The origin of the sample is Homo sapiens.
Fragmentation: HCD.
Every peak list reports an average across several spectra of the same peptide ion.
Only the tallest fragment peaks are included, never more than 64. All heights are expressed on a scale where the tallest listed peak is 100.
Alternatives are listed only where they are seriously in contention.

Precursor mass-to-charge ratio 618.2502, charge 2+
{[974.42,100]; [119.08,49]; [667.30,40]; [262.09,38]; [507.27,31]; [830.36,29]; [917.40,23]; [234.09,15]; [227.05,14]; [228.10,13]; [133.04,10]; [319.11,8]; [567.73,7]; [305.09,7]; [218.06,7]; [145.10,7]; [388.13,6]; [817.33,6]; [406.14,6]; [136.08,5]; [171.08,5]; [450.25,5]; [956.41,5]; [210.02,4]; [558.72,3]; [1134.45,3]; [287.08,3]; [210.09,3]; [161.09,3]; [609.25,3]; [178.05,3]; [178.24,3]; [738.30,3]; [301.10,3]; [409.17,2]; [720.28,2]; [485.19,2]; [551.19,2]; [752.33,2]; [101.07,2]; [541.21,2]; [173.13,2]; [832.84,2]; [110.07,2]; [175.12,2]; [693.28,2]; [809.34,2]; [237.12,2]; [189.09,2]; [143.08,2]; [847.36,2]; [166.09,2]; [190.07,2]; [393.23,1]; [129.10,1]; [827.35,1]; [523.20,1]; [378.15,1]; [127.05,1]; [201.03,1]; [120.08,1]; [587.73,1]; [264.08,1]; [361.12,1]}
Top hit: TC(+57.02)GSYC(+57.02)GGRAF
Assignment confidence: very strong
Mods: carbamidomethylation on C2 and carbamidomethylation on C6
Monoisotopic mass: 1234.4859 Da
Matched intensity: 70%
Backbone bonds with an ion: 10 of 10
Protein: Keratin, type II cuticular Hb6 (KRT86, O43790)
Protein positions: 2-12
Order taken from the database: none
Ion assignments:
* 120.08 = imm. F
* 133.04 = imm. C(cam)
* 136.08 = imm. Y
* 166.09 = y1
* 190.07 = internal C(+57.02)G-28
* 218.06 = internal C(+57.02)G
* 234.09 = a2
* 237.12 = y2
* 262.09 = b2
* 287.08 = internal C(+57.02)GS-18
* 301.10 = b3-18
* 305.09 = internal C(+57.02)GS
* 319.11 = b3
* 378.15 = a4
* 388.13 = b4-18
* 393.23 = y3
* 406.14 = b4
* 450.25 = y4
* 507.27 = y5
* 551.19 = b5-18
* 558.72 = y10-18^2
* 567.73 = y10^2
* 609.25 = parent-18^2
* 667.30 = y6
* 830.36 = y7
* 917.40 = y8
* 956.41 = y9-18
* 974.42 = y9
* 1134.45 = y10